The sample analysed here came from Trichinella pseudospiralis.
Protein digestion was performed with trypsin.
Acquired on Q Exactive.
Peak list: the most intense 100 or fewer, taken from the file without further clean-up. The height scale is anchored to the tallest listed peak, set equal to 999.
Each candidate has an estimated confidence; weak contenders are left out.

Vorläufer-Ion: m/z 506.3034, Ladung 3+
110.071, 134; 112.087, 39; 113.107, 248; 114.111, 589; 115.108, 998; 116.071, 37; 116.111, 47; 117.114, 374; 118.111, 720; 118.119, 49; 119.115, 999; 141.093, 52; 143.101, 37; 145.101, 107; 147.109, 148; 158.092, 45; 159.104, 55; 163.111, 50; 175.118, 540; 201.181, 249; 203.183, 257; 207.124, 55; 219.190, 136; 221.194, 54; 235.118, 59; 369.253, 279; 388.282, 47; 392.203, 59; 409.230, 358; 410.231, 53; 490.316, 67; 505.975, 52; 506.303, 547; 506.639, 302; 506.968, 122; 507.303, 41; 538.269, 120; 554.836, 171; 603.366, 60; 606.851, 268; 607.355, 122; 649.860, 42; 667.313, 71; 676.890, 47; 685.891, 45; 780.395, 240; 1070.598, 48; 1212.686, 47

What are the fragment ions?
110.071  immonium H
112.087  immonium R-NH3
113.107  reporter
114.111  reporter
115.108  reporter
116.111  reporter
117.114  reporter
118.111  reporter
118.119  reporter
119.115  reporter
158.092  y1-NH3
175.118  y1
207.124  int(PH-CO)
235.118  int(PH)
369.253  b1++
392.203  y3-NH3
409.230  y3
410.231  y3 isotope
490.316  b3++
506.303  p+++
506.639  p+++ isotope
538.269  y4
554.836  b4++
603.366  b5++
667.313  y5
780.395  y6

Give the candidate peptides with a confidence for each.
{"[iTRAQ8plex]-K[iTRAQ8plex]LEEPHR": "almost certain"}

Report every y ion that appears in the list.
y1, y3, y4, y5 and y6.

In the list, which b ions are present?
b1, b3, b4 and b5.

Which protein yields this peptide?
Serine protease 30 (Tmprss15, A0A0V1F0K8), residues 140 to 146; it is shared, with other genes numbering 5.

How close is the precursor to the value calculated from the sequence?
The error is -6.5 ppm, given a calculated m/z of 506.3067.